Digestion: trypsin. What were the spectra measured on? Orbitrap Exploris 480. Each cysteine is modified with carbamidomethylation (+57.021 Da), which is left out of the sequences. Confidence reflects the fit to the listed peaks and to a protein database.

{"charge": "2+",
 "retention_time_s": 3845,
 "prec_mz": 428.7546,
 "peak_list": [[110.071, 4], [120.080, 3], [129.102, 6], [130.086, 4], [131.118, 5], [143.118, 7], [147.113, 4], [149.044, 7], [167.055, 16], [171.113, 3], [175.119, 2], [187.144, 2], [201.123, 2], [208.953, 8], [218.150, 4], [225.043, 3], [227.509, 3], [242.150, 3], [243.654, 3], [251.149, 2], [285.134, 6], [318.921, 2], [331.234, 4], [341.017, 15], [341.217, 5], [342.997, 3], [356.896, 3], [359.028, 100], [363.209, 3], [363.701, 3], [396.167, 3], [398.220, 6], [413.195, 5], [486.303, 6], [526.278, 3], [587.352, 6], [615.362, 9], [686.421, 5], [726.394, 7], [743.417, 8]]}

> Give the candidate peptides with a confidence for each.
IQFHIAK (prob. 99%)

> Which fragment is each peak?
147.113 (y1+), 218.150 (y2+), 331.234 (y3+), 615.362 (y5+), 743.417 (y6+), 242.150 (b2+), 526.278 (b4+), 129.102 (y1-H2O+), 130.086 (y1-NH3+), 201.123 (y2-NH3+), 726.394 (y6-NH3+), 363.701 (y6-NH3++), 110.071 (immonium H), 120.080 (immonium F)

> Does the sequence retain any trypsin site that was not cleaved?
No missed sites.